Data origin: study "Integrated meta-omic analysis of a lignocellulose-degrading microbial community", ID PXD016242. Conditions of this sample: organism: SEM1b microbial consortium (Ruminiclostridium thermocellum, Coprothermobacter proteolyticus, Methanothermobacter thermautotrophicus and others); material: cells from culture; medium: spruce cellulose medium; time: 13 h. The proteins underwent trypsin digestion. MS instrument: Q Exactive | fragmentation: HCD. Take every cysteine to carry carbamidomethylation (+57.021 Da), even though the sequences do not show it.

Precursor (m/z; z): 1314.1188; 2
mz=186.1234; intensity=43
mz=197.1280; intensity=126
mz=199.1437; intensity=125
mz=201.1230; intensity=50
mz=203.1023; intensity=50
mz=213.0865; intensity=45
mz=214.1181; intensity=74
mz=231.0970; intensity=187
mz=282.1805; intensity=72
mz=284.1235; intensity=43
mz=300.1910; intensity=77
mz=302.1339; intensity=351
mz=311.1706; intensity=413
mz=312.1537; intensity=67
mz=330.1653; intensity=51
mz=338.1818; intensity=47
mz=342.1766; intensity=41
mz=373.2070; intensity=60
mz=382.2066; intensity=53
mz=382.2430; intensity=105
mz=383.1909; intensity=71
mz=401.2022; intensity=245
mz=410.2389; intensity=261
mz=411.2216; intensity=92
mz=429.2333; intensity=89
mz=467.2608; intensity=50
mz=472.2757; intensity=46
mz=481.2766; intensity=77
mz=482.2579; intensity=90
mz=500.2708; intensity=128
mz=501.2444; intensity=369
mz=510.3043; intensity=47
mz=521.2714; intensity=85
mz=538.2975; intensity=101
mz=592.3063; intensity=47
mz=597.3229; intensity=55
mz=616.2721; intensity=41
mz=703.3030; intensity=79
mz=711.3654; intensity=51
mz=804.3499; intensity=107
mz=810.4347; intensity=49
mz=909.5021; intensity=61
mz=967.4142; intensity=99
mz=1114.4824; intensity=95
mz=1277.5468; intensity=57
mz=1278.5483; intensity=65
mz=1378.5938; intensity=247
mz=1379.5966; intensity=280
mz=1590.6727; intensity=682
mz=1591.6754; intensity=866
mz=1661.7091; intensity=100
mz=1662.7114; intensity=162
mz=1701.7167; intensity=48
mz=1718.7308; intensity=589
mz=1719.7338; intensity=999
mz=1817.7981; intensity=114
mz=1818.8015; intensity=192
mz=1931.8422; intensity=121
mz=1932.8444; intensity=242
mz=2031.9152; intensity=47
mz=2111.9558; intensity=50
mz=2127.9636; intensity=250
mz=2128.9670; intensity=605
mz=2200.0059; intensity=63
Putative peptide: VVTEAPVNVGAPDTYFYTSDYYR
Confidence: 99%
Lower-ranked matches: none
Modifications: none; Elemental formula: C121H171N27O39; Precursor mass error: +0.1 ppm; Matched intensity: 88%; Cleavages seen: 19 of 22; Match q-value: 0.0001; From protein: N(4)-bis(aminopropyl)spermidine synthase (bpsA, B5Y8E1); Residues: 289-311; Organism: Coprothermobacter proteolyticus; Measured neutral mass: 2626.223 Da; Order taken from the database: P12-D13, Y22-R23
What each peak is:
| m/z | ion |
|---|---|
| 199.1437 | b2 |
| 282.1805 | b3-H2O |
| 284.1235 | internal-APD |
| 300.1910 | b3 |
| 302.1339 | internal-TEA |
| 311.1706 | internal-PVN |
| 312.1537 | internal-VTE-H2O |
| 330.1653 | internal-VTE |
| 338.1818 | y2 |
| 342.1766 | internal-NVGA |
| 382.2066 | internal-APVN |
| 401.2022 | internal-VTEA |
| 410.2389 | internal-PVNV |
| 411.2216 | b4-H2O |
| 429.2333 | b4 |
| 467.2608 | internal-PVNVG |
| 472.2757 | a5 |
| 482.2579 | b5-H2O |
| 500.2708 | b5 |
| 501.2444 | y3 |
| 538.2975 | internal-PVNVGA |
| 597.3229 | b6 |
| 616.2721 | y4 |
| 703.3030 | y5 |
| 804.3499 | y6 |
| 810.4347 | b8 |
| 909.5021 | b9 |
| 967.4142 | y7 |
| 1114.4824 | y8 |
| 1277.5468 | y9 |
| 1278.5483 | y9 iso1 |
| 1378.5938 | y10 |
| 1379.5966 | y10 iso1 |
| 1590.6727 | y12 |
| 1591.6754 | y12 iso1 |
| 1661.7091 | y13 |
| 1662.7114 | y13 iso1 |
| 1701.7167 | y14-NH3 |
| 1718.7308 | y14 |
| 1719.7338 | y14 iso1 |
| 1817.7981 | y15 |
| 1818.8015 | y15 iso1 |
| 1931.8422 | y16 |
| 1932.8444 | y16 iso1 |
| 2127.9636 | y18 |
| 2128.9670 | y18 iso1 |